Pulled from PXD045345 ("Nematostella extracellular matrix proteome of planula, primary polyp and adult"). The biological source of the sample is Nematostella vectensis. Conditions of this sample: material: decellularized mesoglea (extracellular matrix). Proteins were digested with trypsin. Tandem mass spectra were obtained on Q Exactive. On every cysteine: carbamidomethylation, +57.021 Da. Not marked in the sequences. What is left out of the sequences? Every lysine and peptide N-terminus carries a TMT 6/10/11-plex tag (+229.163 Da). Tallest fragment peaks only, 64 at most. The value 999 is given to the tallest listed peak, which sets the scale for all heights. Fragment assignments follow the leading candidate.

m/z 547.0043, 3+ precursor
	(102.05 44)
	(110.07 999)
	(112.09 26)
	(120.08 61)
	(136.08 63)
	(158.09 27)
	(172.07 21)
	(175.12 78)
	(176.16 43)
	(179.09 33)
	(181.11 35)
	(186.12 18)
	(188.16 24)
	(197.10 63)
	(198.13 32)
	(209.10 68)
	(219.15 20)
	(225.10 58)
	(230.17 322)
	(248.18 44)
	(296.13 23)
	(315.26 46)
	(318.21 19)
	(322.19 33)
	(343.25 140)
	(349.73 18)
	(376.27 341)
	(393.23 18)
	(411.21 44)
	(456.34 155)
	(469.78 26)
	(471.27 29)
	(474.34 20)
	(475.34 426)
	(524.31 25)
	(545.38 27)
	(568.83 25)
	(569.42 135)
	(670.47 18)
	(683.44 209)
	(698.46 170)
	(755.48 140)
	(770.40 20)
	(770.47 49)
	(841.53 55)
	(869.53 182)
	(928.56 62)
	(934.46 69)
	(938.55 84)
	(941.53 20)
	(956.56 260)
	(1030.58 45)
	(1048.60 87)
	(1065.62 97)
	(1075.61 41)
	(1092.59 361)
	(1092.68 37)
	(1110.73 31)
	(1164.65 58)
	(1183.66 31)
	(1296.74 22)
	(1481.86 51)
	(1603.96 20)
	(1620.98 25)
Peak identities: {"y1 +K": 376.27, "y2 +V": 475.34, "y4 +HA": 683.44, "y5 +S": 770.47, "y7 +GN": 941.53, "y7²⁺": 471.27, "y9 +LE": 1183.66, "y10 +I": 1296.74, "b1 +I": 343.25, "b2 +I": 456.34, "b3 +L": 569.42, "b4 +E": 698.46, "b5 +G": 755.48, "b6 +N": 869.53, "b7 +S": 956.56, "b9 +HA": 1164.65, "b7-H2O": 938.55, "b8-H2O": 1075.61, "a1": 315.26, "a4": 670.47, "a6": 841.53, "a7": 928.56, "GN internal": 172.07, "HA-CO internal": 181.11, "SH-CO internal": 197.10, "HA internal": 209.10, "SH internal": 225.10, "SHA internal": 296.13, "Imm-E": 102.05, "Imm-H": 110.07, "cleaved tag": 230.17}
Peptide call: IILEGNSHAVK - 0.99
Modifications: only the fixed ones
Molecular formula: C68[13C]8H129N17[15N]2O20
Share of listed intensity explained: 73%
Backbone bonds with an ion: 9 of 10
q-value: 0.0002
Protein: Peptidase M14 domain-containing protein (NEMVEDRAFT_v1g836, A7SWF6)
Residues the ladder does not order: H8-A9